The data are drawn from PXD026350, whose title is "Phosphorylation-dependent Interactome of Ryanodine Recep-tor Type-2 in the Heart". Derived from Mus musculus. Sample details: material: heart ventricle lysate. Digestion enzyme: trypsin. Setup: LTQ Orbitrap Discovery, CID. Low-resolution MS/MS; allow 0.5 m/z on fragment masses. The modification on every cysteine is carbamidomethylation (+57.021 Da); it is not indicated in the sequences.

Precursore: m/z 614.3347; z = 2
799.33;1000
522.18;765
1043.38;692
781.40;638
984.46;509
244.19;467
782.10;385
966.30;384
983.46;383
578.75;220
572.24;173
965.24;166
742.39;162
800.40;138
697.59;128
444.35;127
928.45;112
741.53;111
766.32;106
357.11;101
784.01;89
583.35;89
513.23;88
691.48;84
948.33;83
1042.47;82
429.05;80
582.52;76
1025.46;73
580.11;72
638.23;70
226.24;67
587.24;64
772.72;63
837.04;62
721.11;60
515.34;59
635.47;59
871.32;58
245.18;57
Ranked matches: {"ALN(deam)EGGLQSIPK": 0.98}
Modifications: deamidation on N3 | Elemental formula: C53H90N14O19 | Calculated monoisotopic mass: 1226.6507 Da | Matched intensity: 66% | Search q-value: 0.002 | Protein match: Electron transfer flavoprotein-ubiquinone oxidoreductase, mitochondrial (Etfdh, Q921G7) | Location: 364-375 | Residues the ladder does not order: G6-L7, P11-K12
Ion assignments:
799.33;1000 y8
522.18;765 y10++
1043.38;692 y10
781.40;638 unassigned
984.46;509 b10
244.19;467 y2
782.10;385 unassigned
966.30;384 b10-H2O
983.46;383 unassigned
578.75;220 y11++
572.24;173 y5
965.24;166 unassigned
742.39;162 y7
800.40;138 y8 iso1
697.59;128 unassigned
444.35;127 y4
928.45;112 y9
741.53;111 unassigned
766.32;106 b8-H2O
357.11;101 y3
784.01;89 unassigned
583.35;89 unassigned
513.23;88 y10-H2O++
691.48;84 unassigned
948.33;83 unassigned
1042.47;82 unassigned
429.05;80 b4
582.52;76 unassigned
1025.46;73 y10-H2O
580.11;72 unassigned
638.23;70 b7-H2O
226.24;67 y2-H2O
587.24;64 unassigned
772.72;63 unassigned
837.04;62 unassigned
721.11;60 unassigned
515.34;59 unassigned
635.47;59 unassigned
871.32;58 b9
245.18;57 unassigned